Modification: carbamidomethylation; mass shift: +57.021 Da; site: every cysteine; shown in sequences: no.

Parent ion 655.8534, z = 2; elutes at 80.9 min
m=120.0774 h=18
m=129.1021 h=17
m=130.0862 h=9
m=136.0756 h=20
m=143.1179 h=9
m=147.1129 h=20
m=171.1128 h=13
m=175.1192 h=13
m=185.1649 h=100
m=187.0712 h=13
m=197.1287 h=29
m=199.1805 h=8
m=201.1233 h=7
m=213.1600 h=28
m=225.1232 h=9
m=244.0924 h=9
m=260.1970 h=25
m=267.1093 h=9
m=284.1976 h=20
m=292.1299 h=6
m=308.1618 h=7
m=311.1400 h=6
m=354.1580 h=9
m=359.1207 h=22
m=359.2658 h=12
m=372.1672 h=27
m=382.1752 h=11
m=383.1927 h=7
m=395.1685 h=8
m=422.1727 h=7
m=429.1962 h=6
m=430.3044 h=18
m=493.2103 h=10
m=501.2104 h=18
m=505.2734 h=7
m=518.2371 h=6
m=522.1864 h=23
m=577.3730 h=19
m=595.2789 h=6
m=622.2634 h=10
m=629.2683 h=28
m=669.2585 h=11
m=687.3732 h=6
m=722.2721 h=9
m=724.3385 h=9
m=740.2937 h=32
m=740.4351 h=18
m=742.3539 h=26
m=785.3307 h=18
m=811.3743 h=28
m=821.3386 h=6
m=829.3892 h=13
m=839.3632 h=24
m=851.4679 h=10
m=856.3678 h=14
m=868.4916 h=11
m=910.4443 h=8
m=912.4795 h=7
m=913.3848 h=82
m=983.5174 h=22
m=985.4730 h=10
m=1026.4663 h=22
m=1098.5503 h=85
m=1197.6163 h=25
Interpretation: IVDDQYFAVIK
Conf.: 0.99
Modifications: none; Theoretical neutral mass: 1309.6918 Da; Intensity explained: 45%; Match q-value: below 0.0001; From protein: DUF4200 domain-containing protein (g.31180, A0A1B6FM39); Protein positions: 39-49; Observed mass: 1309.692 Da
Peak assignments: 185.16 a2, 1098.55 y9, 213.16 b2, 1197.62 y10, 260.20 y2, 522.19 int(DDQY), 359.12 int(DDQ), 983.52 y8, 136.08 immonium Y, 147.11 y1, 284.20 int(AVI), 577.37 y5, 430.30 y4, 740.44 y6, 129.10 y1-18, 359.27 y3, 382.18 int(YFA), 868.49 y7, 851.47 y7-17, 130.09 y1-17

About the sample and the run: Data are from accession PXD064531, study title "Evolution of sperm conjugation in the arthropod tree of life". Sample details: organism: Cuerna striata; material: spermatostyles (pooled from several males); extract: SDS-PAGE gel slice, in-gel tryptic digest; fraction: gel slice 3. Digestion of the proteins employed trypsin. The data come from Orbitrap Fusion Lumos.